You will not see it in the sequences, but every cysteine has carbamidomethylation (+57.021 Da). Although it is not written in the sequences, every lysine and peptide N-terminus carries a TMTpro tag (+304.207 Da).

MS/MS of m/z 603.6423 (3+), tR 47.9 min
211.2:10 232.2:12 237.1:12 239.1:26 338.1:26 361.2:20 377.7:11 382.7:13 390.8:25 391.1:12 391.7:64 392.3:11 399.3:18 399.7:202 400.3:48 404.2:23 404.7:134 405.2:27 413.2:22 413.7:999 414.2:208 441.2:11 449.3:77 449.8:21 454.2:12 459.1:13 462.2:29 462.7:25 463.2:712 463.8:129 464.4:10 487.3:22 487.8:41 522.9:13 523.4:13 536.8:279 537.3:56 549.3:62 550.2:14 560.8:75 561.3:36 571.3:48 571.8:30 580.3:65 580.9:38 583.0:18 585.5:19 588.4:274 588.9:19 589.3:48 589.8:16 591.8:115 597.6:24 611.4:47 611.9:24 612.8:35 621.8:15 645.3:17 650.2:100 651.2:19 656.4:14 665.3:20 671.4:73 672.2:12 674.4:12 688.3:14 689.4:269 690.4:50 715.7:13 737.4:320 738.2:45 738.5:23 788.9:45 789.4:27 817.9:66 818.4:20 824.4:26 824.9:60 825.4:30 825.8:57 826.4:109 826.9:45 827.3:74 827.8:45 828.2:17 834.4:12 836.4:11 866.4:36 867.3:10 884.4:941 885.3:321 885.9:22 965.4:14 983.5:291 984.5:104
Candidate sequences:
- PGETHVFSTSTGER, 99%
Mods: only the fixed ones
Elemental formula: C71[13C]7H122N20[15N]2O27
Precursor mass error: +1.4 ppm
Matched intensity: 70%
Cleavages seen: 10 of 13
Precursor neutral mass: 1807.905 Da
Residues whose order the peaks leave open: P1-E3, G12-E13
What each peak is:
- y3, 361.2
- y4, 462.2
- y5, 549.3
- y6, 650.2
- y7, 737.4
- y8, 884.4
- y9, 983.5
- y10²⁺, 560.8
- y11²⁺, 611.4
- b3, 588.4
- b4, 689.4
- b5, 826.4
- b5²⁺, 413.7
- b6²⁺, 463.2
- b7²⁺, 536.8
- b8²⁺, 580.3
- b13²⁺, 817.9
- b4-H2O, 671.4
- b5-H2O²⁺, 404.7
- y5+i, 550.2
- y6+i, 651.2
- b4-H2O+i, 672.2
- b4+i, 690.4
- y7+i, 738.2
- y8+i, 885.3
- y9+i, 984.5

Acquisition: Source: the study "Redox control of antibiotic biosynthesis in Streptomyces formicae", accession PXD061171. The biological source of the sample is Streptomyces formicae. Experimental condition: material: whole-cell biomass; medium: SFM agar; time: 5 days growth. Cleaved with trypsin. Fragmentation: CID; instrument: Orbitrap Eclipse. Low-resolution MS/MS; allow 0.5 m/z on fragment masses.